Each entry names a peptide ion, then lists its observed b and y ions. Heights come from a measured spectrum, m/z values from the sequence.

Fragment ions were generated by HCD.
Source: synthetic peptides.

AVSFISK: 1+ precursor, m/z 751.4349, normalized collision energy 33
147.113 : 190 <y1>
171.113 : 551 <b2>
234.145 : 999 <y2>
258.145 : 999 <b3>
347.229 : 775 <y3>
405.213 : 672 <b4>
494.297 : 413 <y4>
518.297 : 258 <b5>
581.329 : 723 <y5>
605.329 : 69 <b6>
680.398 : 69 <y6>

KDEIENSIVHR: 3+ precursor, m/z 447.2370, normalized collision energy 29
156.593 : 40 <y2 2+>
175.119 : 200 <y1>
206.127 : 80 <y3 2+>
244.129 : 50 <b2>
262.669 : 40 <y4 2+>
306.185 : 30 <y5 2+>
312.178 : 320 <y2>
363.206 : 20 <y6 2+>
365.174 : 10 <b6 2+>
373.172 : 40 <b3>
408.690 : 50 <b7 2+>
411.246 : 999 <y3>
484.270 : 20 <y8 2+>
486.256 : 110 <b4>
524.330 : 220 <y4>
548.791 : 20 <y9 2+>
606.304 : 50 <y10 2+>
611.362 : 160 <y5>
615.298 : 140 <b5>
725.405 : 100 <y6>
729.341 : 90 <b6>
816.373 : 180 <b7>
854.448 : 60 <y7>
929.457 : 20 <b8>
967.532 : 10 <y8>

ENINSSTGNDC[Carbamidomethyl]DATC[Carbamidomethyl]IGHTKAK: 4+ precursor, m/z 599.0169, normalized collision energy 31
147.113 : 320 <y1>
218.150 : 150 <y2>
244.093 : 280 <b2>
346.245 : 50 <y3>
357.177 : 120 <b3>
447.293 : 140 <y4>
454.548 : 120 <y12 3+>
457.747 : 160 <y8 2+>
471.220 : 80 <b4>
492.891 : 50 <y13 3+>
508.271 : 500 <y9 2+>
530.905 : 70 <y14 3+>
543.790 : 589 <y10 2+>
558.252 : 150 <b5>
583.595 : 50 <y16 3+>
584.352 : 60 <y5>
601.303 : 999 <y11 2+>
641.373 : 400 <y6>
681.319 : 799 <y12 2+>
738.832 : 609 <y13 2+>
754.457 : 150 <y7>
795.854 : 270 <y14 2+>
824.364 : 440 <y15 2+>
874.888 : 230 <y16 2+>
914.488 : 100 <y8>
918.404 : 70 <y17 2+>
1015.535 : 80 <y9>
1086.572 : 50 <y10>
1201.599 : 40 <y11>